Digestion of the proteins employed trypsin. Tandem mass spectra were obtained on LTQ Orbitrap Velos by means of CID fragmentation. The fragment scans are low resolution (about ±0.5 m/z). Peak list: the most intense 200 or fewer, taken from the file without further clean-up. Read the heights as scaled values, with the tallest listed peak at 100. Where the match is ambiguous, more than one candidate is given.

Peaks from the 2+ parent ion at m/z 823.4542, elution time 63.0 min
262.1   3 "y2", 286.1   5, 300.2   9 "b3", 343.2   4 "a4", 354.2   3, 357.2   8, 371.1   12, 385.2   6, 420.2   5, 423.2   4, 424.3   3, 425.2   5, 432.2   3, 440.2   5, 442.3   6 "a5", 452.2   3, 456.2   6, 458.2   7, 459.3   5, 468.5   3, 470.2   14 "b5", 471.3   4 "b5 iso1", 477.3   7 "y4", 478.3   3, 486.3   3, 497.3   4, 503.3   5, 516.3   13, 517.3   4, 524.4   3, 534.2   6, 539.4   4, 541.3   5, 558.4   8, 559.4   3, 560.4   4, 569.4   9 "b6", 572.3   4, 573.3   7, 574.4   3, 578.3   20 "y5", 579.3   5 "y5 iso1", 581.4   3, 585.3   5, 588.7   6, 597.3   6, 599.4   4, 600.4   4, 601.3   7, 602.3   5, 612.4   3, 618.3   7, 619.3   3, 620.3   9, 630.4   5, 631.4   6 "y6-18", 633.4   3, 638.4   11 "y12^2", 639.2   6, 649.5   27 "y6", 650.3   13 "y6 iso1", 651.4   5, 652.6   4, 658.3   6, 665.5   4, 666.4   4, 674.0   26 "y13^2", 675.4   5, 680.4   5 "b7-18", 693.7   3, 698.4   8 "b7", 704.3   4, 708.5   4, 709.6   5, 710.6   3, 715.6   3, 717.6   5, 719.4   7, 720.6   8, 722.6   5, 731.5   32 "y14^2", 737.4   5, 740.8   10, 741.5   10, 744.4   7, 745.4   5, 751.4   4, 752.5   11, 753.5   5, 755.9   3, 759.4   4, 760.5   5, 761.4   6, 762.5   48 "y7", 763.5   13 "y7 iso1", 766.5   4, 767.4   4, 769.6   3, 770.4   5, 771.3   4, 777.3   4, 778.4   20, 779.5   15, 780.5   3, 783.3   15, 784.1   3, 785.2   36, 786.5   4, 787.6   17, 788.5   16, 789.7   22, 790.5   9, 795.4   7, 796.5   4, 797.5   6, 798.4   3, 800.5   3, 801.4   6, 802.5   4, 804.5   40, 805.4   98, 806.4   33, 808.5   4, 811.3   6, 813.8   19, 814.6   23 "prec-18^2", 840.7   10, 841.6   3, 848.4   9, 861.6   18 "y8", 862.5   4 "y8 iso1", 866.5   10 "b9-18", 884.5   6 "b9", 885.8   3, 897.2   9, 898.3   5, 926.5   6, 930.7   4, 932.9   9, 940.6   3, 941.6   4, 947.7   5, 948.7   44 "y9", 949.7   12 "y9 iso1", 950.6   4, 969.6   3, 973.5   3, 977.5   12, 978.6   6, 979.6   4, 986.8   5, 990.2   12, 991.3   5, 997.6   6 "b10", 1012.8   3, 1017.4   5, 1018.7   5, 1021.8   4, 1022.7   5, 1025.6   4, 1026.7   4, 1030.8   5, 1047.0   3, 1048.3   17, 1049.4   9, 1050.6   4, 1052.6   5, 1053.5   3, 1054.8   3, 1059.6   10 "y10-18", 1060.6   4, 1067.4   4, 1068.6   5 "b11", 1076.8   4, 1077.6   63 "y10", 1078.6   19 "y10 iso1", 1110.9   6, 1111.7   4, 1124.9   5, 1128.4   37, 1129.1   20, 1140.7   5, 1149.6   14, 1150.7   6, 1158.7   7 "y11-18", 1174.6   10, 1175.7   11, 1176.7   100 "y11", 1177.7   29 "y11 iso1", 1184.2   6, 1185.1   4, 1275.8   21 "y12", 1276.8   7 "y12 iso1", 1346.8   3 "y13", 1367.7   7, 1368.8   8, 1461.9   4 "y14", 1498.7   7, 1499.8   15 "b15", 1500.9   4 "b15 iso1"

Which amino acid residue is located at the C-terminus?
Lysine, symbol K.

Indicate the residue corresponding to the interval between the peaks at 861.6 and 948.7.
The residue matching the gap of 87.1 is serine (S), residue mass 87.0.

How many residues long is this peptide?
Number of residues: 16.

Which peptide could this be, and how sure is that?
* ALDAVVESVLATSKDK - 99%

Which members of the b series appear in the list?
b3, b5, b6, b7, b9, b10, b11 and b15.

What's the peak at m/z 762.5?
The ion observed at m/z 762.5 is y7. It represents the last 7 residues (LATSKDK), charge 1+.

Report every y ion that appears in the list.
y2, y4, y5, y6, y7, y8, y9, y10, y11, y12, y13 and y14.

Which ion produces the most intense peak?
The peak at m/z 1176.7 is assigned to y11, which represents the last 11 residues (VESVLATSKDK), charge 1+.